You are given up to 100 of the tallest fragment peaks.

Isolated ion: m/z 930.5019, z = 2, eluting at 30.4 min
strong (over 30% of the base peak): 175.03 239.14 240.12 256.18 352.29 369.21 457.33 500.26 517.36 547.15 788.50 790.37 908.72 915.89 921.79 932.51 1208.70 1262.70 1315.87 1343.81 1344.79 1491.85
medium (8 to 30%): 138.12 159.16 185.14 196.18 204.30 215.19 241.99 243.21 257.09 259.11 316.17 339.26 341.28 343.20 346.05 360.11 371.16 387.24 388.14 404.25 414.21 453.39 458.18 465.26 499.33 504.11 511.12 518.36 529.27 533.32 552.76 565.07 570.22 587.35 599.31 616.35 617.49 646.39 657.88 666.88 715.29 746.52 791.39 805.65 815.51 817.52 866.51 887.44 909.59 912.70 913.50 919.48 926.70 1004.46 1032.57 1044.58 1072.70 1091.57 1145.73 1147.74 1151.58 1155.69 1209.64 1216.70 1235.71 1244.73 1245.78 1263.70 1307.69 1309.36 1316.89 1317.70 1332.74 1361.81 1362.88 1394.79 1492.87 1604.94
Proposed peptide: VRLPSVGFSETAVPGSTR (almost certain, 99%)
Modifications: none
Chemical formula: C81H134N24O26
Precursor mass error: -0.5 ppm
Matched intensity: 43%
Organism: Mus musculus
Observed mass: 1858.989 Da
Order not fixed by the main ion series: V1-R2, S9-E10, T11-A12, P14-T17
Fragment annotation: y1 (175.03), b2-17 (239.14), b2 (256.18), a3 (341.28), b3-17 (352.29), b3 (369.21), y5-18 (499.33), y5 (517.36), y5 isotope (518.36), y6 (616.35), y15^2 (746.52), y8 (788.50), prec-18^2 (921.79), y10 (1004.46), b10 (1072.70), a11 (1145.73), y11 (1151.58), b11-18 (1155.69), y12 (1208.70), y12 isotope (1209.64), a12 (1216.70), b12 (1244.73), b12 isotope (1245.78), y13 (1307.69), b13 (1343.81), b13 isotope (1344.79), y14 (1394.79), y15 (1491.85), y15 isotope (1492.87), y16 (1604.94)

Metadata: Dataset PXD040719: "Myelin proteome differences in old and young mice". Organism(s): Mus musculus. Sample details: strain: C57BL/6J; material: sciatic nerve myelin fraction (pooled nerves); extract: myelin isolated by sucrose gradient ultracentrifugation. The digesting enzyme was trypsin. Instrument: Orbitrap Fusion Lumos, HCD. Fragment masses are of low resolution, good to about 0.5 m/z.